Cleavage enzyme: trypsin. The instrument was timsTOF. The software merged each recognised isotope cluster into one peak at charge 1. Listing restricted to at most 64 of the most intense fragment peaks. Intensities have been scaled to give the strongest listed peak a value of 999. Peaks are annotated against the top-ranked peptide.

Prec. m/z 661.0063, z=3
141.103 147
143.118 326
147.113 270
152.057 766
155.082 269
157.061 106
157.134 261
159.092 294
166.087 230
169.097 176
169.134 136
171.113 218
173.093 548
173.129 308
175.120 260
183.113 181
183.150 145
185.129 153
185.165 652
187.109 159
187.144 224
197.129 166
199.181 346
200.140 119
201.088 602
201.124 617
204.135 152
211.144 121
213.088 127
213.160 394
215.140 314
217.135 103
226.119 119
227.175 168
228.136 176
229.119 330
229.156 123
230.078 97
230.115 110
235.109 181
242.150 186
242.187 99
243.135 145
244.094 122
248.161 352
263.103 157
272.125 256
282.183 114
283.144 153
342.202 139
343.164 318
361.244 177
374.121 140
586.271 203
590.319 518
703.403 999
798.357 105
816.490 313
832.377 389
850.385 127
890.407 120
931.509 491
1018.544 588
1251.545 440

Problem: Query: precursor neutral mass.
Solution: The expression (m/z − 1.00728) × 3 evaluates to 1979.997 Da.

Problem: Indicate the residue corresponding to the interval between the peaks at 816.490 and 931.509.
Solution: The spacing comes out at 115.019. That corresponds to aspartate (D), residue mass 115.027.

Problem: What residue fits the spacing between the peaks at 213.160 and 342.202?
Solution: Observed 129.042, residue mass 129.043, matched to glutamate (E).

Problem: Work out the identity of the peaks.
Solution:
147.11 → y1
248.16 → y2
361.24 → y3
590.32 → y5
703.40 → y6
816.49 → y7
931.51 → y8
1018.54 → y9
213.16 → b2
342.20 → b3
586.27 → b5
850.39 → b7
832.38 → b7-H2O
185.17 → a2
343.16 → internal LND
374.12 → internal EED

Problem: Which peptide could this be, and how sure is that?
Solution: IVEEDYTLSDILNDITK [0.99]